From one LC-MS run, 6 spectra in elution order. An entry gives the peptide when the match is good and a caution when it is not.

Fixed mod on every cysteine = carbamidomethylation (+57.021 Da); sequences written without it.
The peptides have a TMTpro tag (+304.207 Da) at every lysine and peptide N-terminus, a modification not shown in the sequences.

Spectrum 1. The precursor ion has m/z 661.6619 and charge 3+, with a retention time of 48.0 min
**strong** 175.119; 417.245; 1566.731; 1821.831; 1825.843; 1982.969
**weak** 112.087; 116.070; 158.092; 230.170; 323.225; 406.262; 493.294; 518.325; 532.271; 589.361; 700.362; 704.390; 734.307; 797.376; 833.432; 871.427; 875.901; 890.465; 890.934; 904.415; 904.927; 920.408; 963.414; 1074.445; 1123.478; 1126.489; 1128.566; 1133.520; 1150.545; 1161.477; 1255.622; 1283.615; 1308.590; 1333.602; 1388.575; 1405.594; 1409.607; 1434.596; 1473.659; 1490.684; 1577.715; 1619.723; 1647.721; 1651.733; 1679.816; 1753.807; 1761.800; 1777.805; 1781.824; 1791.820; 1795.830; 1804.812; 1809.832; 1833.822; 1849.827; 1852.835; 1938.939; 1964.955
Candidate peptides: unassigned

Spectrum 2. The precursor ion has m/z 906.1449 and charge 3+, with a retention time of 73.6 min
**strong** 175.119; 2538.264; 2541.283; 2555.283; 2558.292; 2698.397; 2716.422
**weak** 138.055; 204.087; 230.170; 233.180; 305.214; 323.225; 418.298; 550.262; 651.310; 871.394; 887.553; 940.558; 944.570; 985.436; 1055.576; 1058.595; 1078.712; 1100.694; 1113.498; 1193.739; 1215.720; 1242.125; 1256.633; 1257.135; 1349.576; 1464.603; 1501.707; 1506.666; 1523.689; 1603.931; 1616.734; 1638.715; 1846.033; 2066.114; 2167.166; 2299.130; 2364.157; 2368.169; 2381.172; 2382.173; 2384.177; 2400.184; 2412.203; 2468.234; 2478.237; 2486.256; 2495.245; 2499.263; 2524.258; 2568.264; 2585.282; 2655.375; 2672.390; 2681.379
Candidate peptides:
  LIKDDFLQQNGYTPYDR and a sodium ion in place of a proton (+21.982 Da), position not fixed by the fragments (good)
Source protein: V-type proton ATPase catalytic subunit A (Atp6v1a, A0A1W2Q641) | Species: Rattus norvegicus
Matched peaks: 2716.422 [p], 175.119 [y1], 1638.715 [y13], 1501.707 [y12], 1215.720 [b5], 1078.712 [b4], 550.262 [y4], 418.298 [b1], 2167.166 [b13], 871.394 [y7], 2299.130 [y16], 305.214 [tag ion], 985.436 [y8], 1603.931 [b8], 2066.114 [b12], 1846.033 [b10], 1113.498 [y9], 651.310 [y5]

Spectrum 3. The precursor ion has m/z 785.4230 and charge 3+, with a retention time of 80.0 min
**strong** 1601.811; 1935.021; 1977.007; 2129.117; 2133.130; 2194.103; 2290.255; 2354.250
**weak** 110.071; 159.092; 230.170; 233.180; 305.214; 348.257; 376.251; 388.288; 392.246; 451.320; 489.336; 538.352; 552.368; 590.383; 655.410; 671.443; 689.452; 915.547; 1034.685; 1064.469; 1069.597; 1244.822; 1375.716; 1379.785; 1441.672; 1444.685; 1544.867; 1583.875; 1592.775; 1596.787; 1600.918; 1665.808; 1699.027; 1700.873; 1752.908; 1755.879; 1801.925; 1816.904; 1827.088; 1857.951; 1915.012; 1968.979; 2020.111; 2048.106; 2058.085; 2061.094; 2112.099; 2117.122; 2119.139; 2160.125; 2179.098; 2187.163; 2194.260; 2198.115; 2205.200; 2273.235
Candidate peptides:
  ALTVPELTQQM(ox)FDSK, carrying a sodium ion in place of a proton (+21.982 Da) at an undetermined site (tentative)
Matched peaks: 2354.250 [p], 1601.811 [y11-CH4SO], 1752.908 [b13-CH4SO], 689.452 [b4], 538.352 [y2], 590.383 [b3], 376.251 [b1], 451.320 [y1], 1665.808 [y11], 489.336 [b2], 305.214 [tag ion], 1801.925 [y13-CH4SO], 1915.012 [y14-CH4SO], 1816.904 [b13], 1700.873 [y12-CH4SO], 671.443 [b4-H2O], 348.257 [a1]

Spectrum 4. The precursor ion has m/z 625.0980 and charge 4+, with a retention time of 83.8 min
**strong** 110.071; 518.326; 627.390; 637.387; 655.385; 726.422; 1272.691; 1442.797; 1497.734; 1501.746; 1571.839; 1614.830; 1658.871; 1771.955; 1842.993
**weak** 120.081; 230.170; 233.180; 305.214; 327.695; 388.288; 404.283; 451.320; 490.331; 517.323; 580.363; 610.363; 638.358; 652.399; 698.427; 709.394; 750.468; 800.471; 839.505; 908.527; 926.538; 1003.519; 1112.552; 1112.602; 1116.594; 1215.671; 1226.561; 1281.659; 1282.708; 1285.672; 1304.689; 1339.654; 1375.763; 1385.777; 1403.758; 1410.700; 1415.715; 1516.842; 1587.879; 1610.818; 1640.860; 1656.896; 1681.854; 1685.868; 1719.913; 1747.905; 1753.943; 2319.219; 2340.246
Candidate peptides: no peptide assigned

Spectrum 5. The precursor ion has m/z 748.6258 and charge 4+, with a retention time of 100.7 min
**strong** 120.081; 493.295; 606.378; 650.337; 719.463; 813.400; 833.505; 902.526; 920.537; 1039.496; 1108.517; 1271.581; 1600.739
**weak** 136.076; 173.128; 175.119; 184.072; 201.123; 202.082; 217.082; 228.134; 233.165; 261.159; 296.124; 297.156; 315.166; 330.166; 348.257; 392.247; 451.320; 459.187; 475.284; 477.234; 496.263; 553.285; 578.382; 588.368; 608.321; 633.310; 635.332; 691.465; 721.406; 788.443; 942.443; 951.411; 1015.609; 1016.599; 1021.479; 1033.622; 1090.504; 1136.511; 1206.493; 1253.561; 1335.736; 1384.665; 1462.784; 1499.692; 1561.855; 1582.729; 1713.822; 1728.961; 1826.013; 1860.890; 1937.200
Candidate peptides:
  STLINSLFLTDLYS(ph)PEYPGPSHR (firm)
Theoretical neutral mass: 2990.4751 Da | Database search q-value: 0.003 | Residues the ladder does not order: F8-Y13, P20-H22
Matched peaks: 650.337 [y6], 606.378 [b3], 719.463 [b4], 1039.496 [y9], 902.526 [b6-H2O], 1271.581 [y11-H3PO4], 920.537 [b6], 813.400 [y7], 120.081 [Imm-F], 493.295 [b2], 1108.517 [y10-H3PO4], 1600.739 [y14-H3PO4], 833.505 [b5], 1384.665 [y12-H3PO4], 1499.692 [y13-H3PO4], 136.076 [Imm-Y], 330.166 [int. LTD], 233.165 [int. LF-CO], 175.119 [y1], 578.382 [a3], 553.285 [y5], 1860.890 [y16-H3PO4], 184.072 [int. NS-H2O], 1713.822 [y15-H3PO4], 588.368 [b3-H2O], 261.159 [int. LF], 1015.609 [b7-H2O], 1033.622 [b7], 942.443 [y8], 496.263 [y4], 297.156 [int. INS-H2O], 228.134 [int. IN], 202.082 [int. NS], 315.166 [int. INS], 475.284 [b2-H2O], 477.234 [int. FLTD], 1021.479 [y9-H2O], 201.123 [int. SL], 392.247 [b1], 633.310 [y6-NH3], 691.465 [a4], 1016.599 [b7-NH3], 1206.493 [y10], 217.082 [int. TD], 173.128 [int. SL-CO]

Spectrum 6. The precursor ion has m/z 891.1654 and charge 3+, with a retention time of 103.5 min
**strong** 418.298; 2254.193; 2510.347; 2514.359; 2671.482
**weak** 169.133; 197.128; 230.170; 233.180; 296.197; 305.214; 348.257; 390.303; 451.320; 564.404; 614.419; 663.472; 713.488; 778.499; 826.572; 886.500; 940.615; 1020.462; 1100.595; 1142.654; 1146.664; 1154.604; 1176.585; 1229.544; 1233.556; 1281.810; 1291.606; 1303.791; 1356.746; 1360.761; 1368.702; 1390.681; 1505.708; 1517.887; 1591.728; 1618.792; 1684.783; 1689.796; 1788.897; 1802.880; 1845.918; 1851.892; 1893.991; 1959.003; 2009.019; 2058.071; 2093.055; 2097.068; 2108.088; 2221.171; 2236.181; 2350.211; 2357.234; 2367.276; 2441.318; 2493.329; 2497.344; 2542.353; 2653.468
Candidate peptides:
  LPVVIGGLLDVDCSEDVIK plus a sodium ion in place of a proton (+21.982 Da), site not determined (good)
Source protein: Clathrin heavy chain 1 (Cltc, P11442) | Species: Rattus norvegicus
Matched peaks: 2671.482 [p], 2254.193 [y18], 418.298 [b1], 2009.019 [b16], 390.303 [a1], 1845.918 [y14], 451.320 [y1], 1390.681 [y9], 1959.003 [y15], 1517.887 [b12], 713.488 [b4], 305.214 [tag ion], 2058.071 [y16], 663.472 [y3], 614.419 [b3], 564.404 [y2], 2108.088 [b17], 1505.708 [y10], 2221.171 [b18], 826.572 [b5], 1154.604 [y7], 296.197 [int. PVV], 1618.792 [y11], 2236.181 [y18-H2O], 1291.606 [y8], 1788.897 [y13], 197.128 [int. PV], 940.615 [b7], 1281.810 [b10], 778.499 [y4], 169.133 [int. PV-CO], 1893.991 [b15]

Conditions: Sample from Rattus norvegicus. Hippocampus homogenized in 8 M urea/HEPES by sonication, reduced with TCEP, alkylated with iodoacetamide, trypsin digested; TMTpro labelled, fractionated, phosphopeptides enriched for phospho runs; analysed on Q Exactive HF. Sample conditions: material: hippocampus; time: aged (70 weeks old at start); tmt mix: ethanol gavage and water gavage rats; fraction: 10. Protease: trypsin. Analysis was carried out on Q Exactive HF.